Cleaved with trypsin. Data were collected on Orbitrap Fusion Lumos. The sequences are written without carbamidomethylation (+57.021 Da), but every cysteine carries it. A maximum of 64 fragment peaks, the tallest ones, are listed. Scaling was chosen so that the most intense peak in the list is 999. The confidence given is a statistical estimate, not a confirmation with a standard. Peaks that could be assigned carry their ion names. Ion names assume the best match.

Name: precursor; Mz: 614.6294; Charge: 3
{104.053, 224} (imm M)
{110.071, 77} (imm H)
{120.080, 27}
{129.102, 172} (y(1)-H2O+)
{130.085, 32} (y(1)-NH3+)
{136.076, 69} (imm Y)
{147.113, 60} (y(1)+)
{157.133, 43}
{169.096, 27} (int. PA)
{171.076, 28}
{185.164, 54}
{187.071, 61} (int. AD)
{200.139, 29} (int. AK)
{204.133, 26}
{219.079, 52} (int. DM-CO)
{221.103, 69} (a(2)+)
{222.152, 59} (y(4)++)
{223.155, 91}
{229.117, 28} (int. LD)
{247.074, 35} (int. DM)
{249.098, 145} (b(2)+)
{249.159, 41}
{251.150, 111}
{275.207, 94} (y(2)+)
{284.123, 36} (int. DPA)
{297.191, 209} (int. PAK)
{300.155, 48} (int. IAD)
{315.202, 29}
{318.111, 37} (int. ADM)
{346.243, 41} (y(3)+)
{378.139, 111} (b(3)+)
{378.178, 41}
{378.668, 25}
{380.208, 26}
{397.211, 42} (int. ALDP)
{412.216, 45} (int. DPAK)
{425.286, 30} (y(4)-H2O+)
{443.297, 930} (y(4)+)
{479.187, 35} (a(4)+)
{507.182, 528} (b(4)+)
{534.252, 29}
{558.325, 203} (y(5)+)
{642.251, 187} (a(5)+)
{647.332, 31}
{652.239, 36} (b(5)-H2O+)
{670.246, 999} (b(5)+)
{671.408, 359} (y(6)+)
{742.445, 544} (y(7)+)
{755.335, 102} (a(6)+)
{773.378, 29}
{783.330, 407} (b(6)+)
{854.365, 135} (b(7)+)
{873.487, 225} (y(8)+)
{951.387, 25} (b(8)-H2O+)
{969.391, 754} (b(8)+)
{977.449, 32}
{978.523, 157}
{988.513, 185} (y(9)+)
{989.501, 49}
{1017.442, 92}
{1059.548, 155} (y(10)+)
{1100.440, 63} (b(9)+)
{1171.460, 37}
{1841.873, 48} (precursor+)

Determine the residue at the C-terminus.
Lysine, K.

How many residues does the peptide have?
16 residues.

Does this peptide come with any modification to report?
Yes; cyclisation to pyroglutamate on the N-terminus.

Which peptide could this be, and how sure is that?
[Gln->pyro-Glu]-QHEEYIADMALDPAKK
Estimated confidence: 99%